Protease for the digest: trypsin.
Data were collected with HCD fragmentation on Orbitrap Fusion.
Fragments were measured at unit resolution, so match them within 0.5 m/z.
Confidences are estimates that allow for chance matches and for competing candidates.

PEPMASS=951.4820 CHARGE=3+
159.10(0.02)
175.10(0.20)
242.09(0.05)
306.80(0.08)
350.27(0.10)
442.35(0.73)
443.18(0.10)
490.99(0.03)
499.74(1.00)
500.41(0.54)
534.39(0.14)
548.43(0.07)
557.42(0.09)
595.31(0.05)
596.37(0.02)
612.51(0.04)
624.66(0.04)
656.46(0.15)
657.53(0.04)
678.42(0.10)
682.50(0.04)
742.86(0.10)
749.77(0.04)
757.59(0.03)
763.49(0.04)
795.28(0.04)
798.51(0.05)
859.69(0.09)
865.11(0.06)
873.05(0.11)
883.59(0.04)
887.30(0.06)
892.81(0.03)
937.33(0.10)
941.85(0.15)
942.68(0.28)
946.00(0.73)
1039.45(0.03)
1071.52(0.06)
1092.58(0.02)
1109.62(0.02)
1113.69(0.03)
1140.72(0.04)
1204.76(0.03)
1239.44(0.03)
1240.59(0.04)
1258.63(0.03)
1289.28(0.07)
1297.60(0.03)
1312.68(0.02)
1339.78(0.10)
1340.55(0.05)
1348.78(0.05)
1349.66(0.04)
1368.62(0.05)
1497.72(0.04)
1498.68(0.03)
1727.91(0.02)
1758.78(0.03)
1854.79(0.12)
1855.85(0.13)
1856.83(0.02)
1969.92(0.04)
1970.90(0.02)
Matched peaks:
175.10 y1 +R
612.51 y5
306.80 y5 2+
350.27 y6 2+ +S
883.59 y8 +AL
442.35 y8 2+
499.74 y9 2+ +D
1113.69 y10 +N[Deamidated]
557.42 y10 2+
678.42 y12 2+ +QN
742.86 y13 2+ +E
942.68 y17 2+
159.10 b2 +AS
1039.45 b10
1368.62 b13 +SLE
1497.72 b14 +E
1854.79 b17 +QNN[Deamidated]
1969.92 b18 +D
1339.78 b25 2+
595.31 y5-NH3
682.50 y6-NH3
798.51 y14-H2O 2+
242.09 b3-H2O
1109.62 b11-NH3
1498.68 b14 isotope
1855.85 b17 isotope
1970.90 b18 isotope
Sequences that fit:
1. ASTPAQRQQASLEEQNN[Deamidated]DALSPAIRR, probability 0.98
Modifications: deamidation on N17
Precursor mass error: +2.4 ppm
Cleavages seen: 11 of 25
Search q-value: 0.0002
Precursor neutral mass: 2851.424 Da